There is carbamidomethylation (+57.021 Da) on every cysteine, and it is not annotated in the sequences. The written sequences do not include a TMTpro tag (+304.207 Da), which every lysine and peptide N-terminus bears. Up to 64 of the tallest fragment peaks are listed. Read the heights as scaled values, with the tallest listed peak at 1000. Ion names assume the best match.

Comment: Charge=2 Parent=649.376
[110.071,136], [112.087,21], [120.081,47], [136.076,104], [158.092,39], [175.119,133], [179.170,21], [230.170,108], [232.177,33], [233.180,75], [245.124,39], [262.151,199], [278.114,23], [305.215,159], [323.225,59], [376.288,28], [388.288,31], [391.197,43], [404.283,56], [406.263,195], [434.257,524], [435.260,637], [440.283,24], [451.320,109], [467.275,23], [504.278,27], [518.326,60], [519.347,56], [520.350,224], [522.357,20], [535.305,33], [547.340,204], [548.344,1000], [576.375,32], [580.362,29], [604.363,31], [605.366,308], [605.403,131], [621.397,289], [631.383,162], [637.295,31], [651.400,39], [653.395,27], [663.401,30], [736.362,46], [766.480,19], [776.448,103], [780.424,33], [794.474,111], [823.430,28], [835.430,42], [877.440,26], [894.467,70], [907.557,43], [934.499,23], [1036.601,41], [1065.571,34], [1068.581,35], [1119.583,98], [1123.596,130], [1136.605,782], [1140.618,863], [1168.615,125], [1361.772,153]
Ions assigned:
m/z 175.12: y1
m/z 262.15: y2
m/z 391.20: y3
m/z 504.28: y4
m/z 780.42: y6
m/z 894.47: y7
m/z 404.28: b1
m/z 518.33: b2
m/z 794.47: b4
m/z 907.56: b5
m/z 1036.60: b6
m/z 158.09: y1-NH3
m/z 245.12: y2-NH3
m/z 877.44: y7-NH3
m/z 376.29: a1
m/z 653.40: a3
m/z 766.48: a4
m/z 112.09: Imm-R-NH3
m/z 136.08: Imm-Y
m/z 305.22: whole tag
Top candidate: VNYILESR (good)
Mods: only the fixed ones
Elemental formula: C52[13C]7H97N13[15N]2O17
Share of listed intensity explained: 15%
Observed mass: 1296.737 Da
Order taken from the database: Y3-I4

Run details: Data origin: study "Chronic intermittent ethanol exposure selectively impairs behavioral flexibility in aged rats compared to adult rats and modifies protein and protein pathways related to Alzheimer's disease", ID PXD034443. The origin of the sample is Rattus norvegicus. Conditions of this sample: material: hippocampus; time: aged (70 weeks old at start); tmt mix: ethanol gavage and water gavage rats; fraction: 7. enzyme=trypsin. The spectra were recorded on Q Exactive HF.